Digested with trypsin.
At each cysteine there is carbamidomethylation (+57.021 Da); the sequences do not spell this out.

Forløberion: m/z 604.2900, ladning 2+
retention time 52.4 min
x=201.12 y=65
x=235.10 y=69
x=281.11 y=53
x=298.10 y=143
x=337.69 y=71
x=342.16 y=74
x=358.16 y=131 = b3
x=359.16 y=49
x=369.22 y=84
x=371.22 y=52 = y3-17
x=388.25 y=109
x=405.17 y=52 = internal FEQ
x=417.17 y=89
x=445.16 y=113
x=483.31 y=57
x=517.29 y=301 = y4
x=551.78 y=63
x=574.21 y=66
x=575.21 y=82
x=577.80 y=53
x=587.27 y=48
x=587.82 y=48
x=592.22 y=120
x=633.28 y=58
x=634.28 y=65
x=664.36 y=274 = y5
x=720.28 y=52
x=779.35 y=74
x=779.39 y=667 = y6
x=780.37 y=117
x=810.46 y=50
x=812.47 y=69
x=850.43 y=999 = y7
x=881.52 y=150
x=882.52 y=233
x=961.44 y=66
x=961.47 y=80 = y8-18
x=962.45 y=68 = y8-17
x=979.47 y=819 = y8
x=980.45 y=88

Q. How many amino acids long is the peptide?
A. 10 residues long.

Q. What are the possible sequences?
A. DIEADFEQLK
Chance of being right: 0.99

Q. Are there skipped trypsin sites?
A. Count: 0.

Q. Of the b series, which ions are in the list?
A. b3.

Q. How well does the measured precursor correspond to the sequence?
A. By calculation the m/z is 604.2957, which means an error of -9.4 ppm.

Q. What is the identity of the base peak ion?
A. It is y7 at m/z 850.43: the last 7 residues (ADFEQLK), charge 1+.